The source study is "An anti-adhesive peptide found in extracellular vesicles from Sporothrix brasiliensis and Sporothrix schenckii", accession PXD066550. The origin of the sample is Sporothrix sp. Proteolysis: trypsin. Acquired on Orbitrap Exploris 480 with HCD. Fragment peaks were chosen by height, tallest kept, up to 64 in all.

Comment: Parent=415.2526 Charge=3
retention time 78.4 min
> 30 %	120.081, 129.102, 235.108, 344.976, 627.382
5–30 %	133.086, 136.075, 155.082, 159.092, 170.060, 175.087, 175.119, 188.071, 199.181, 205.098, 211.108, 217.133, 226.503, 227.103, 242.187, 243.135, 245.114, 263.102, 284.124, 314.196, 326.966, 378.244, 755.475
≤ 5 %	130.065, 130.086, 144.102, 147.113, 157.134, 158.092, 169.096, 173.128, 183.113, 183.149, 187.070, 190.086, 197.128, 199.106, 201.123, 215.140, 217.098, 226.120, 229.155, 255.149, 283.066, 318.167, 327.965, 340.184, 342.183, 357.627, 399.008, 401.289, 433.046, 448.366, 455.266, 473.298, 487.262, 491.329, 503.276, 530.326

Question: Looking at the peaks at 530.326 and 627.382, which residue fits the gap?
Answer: A difference of 97.056 is observed; it matches proline (P), residue mass 97.053.

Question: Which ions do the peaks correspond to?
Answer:
y1 +R 175.119
y3 +LI 401.289
y4 +E 530.326
y5 +P 627.382
y5++ 314.196
y6 +K 755.475
y6++ 378.244
y8++ +LL 491.329
b2 +DF 263.102
y1-NH3 158.092
a2 235.108
internal PEL 340.184
immonium F 120.081

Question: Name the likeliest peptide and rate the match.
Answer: DFLLKPELIR (99%)

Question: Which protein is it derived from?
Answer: RNA helicase (SUB2, A0ABP0C3M4, Sporothrix eucalyptigena), residues 58 to 67; the same sequence is also encoded elsewhere (other genes: 1).

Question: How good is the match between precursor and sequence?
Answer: By calculation the m/z is 415.2518, which means an error of +1.9 ppm.